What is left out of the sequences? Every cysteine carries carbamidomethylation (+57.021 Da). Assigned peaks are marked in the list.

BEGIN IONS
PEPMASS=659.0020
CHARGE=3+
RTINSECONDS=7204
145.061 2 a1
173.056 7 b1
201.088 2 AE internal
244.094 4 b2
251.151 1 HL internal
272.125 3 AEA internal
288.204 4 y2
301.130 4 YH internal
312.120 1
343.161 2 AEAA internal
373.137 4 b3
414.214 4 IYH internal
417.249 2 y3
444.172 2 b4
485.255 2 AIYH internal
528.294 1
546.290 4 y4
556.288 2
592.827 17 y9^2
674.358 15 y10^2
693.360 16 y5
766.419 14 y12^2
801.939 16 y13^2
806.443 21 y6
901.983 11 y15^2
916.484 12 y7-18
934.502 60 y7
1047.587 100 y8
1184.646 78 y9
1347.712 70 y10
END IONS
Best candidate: (+43.01)-EAEAAIYHLQLFEELR (prob. 0.90)
Mods: carbamylation on the N-terminus | Elemental formula: C89H135N23O28 | Bond coverage: 13 of 15 | Neutral mass: 1973.984 Da

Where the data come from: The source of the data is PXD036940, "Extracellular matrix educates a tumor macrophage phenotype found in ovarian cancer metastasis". The sample originates from Homo sapiens. Digestion protease: trypsin. Mass spectrometer: Q Exactive.